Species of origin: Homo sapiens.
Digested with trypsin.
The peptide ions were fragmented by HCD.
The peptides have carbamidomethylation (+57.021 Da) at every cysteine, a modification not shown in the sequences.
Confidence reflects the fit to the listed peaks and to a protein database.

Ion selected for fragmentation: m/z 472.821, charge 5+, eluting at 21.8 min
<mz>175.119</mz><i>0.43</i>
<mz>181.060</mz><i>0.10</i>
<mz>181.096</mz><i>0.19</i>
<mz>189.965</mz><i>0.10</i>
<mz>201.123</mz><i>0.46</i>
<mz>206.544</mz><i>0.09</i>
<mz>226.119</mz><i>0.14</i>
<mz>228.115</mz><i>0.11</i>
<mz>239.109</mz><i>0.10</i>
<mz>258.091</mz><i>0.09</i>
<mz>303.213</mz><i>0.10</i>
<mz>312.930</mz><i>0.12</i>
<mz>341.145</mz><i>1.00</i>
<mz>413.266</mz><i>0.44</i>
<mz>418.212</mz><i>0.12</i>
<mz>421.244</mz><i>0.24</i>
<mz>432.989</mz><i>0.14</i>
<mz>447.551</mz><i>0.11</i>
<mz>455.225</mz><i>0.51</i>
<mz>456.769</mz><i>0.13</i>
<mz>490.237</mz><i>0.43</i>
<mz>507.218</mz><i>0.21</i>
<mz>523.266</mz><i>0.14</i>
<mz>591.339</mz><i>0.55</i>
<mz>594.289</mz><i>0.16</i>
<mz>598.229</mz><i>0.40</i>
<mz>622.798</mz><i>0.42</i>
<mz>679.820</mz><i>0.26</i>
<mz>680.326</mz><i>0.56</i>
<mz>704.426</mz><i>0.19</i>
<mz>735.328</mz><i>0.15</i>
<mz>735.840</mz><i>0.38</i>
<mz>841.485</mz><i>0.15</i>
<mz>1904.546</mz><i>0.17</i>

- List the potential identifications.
  PGADPCLYQNGGCEHICKKR - high, 99%

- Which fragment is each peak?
  175.119 [y(1)], 303.213 [y(2)], 591.339 [y(4)], 704.426 [y(5)], 841.485 [y(6)], 421.244 [y(6)^2], 594.289 [y(9)^2], 622.798 [y(10)^2], 679.820 [y(11)^2], 226.119 [b(3)], 341.145 [b(4)], 598.229 [b(6)], 735.328 [y(12)-NH3^2], 258.091 [int(PC)]

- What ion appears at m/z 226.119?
  The ion b(3) gives the peak at m/z 226.119; it corresponds to the first 3 residues (PGA), charge 1+.

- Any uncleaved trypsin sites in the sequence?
  Missed cleavages: 2; C-terminal to K18 and K19.

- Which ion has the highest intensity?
  Peak m/z 341.145 -> b(4): the first 4 residues (PGAD), charge 1+.